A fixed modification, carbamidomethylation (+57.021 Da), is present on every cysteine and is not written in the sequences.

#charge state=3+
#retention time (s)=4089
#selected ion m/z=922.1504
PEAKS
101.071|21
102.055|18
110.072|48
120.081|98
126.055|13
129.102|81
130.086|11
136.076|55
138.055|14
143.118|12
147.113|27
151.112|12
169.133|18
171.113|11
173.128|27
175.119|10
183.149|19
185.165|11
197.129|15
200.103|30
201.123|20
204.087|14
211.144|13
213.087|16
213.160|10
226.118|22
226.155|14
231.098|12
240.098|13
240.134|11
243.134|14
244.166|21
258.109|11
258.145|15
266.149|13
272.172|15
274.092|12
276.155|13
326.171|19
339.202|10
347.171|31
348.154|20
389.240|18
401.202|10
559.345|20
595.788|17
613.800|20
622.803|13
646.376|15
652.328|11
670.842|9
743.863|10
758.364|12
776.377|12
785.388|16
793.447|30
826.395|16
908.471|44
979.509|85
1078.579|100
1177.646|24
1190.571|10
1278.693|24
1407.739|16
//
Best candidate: QK(hex)PQITEEQLETVVADFSGLLEK (prob. 80%)
Interpreted peaks: 101.071 -> a1; 102.055 -> Imm-E; 120.081 -> Imm-F; 129.102 -> y1-H2O; 130.086 -> y1-NH3; 143.118 -> internal VA-CO; 147.113 -> y1; 171.113 -> internal VA; 173.128 -> internal TV-CO; 201.123 -> internal TV; 213.087 -> internal TE-H2O; 226.118 -> internal PQ; 231.098 -> internal TE; 240.098 -> internal EQ-H2O; 243.134 -> internal LE; 258.109 -> internal EQ; 258.145 -> y2-H2O; 276.155 -> y2; 339.202 -> internal PQI; 389.240 -> y3; 401.202 -> b2-H2O; 559.345 -> y5; 613.800 -> b9-H2O++; 622.803 -> b9++; 646.376 -> y6; 743.863 -> b11++; 785.388 -> b12-H2O++; 793.447 -> y7; 908.471 -> y8; 979.509 -> y9; 1078.579 -> y10; 1177.646 -> y11; 1278.693 -> y12; 1407.739 -> y13

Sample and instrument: Protease used: trypsin. Instrument | Q Exactive HF-X.